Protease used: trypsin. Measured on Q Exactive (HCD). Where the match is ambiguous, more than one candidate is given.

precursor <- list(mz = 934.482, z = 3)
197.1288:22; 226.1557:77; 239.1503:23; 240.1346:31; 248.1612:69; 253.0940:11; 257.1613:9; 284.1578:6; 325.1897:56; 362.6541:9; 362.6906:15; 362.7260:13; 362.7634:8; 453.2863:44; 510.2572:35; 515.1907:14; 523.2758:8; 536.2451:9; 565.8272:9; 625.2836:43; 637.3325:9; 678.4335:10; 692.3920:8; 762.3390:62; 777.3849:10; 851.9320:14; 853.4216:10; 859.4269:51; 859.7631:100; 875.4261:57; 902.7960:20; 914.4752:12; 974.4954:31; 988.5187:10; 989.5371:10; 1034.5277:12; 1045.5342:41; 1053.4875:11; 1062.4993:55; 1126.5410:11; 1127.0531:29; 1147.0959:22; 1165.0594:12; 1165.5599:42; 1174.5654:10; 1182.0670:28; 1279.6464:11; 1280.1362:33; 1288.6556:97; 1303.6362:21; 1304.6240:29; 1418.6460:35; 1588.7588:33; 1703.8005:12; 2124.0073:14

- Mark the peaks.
  248.1612 [y2]; 510.2572 [y4]; 625.2836 [y5]; 762.3390 [y6]; 875.4261 [y7]; 974.4954 [y8]; 1045.5342 [y9]; 523.2758 [y9++]; 1174.5654 [y10]; 1303.6362 [y11]; 1418.6460 [y12]; 1588.7588 [y14]; 1703.8005 [y15]; 2124.0073 [y19]; 1062.4993 [y19++]; 1126.5410 [y20++]; 1288.6556 [y23++]; 859.4269 [y23+++]; 226.1557 [b2]; 678.4335 [b6]; 692.3920 [b13++]; 914.4752 [b17++]; 1053.4875 [y19-H2O++]; 1182.0670 [y21-NH3++]; 1279.6464 [y23-H2O++]; 1280.1362 [y23-NH3++]; 197.1288 [internal-PV]; 253.0940 [internal-HD]; 257.1613 [internal-QK]; 325.1897 [internal-PVQ]; 453.2863 [internal-KPVQ]; 515.1907 [internal-HDFD]; 536.2451 [internal-PVSHD]; 859.7631 [y23+++ M+1]

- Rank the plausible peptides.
  PKPVQKPVSHDGIDEEAVLHDFDTK, 99%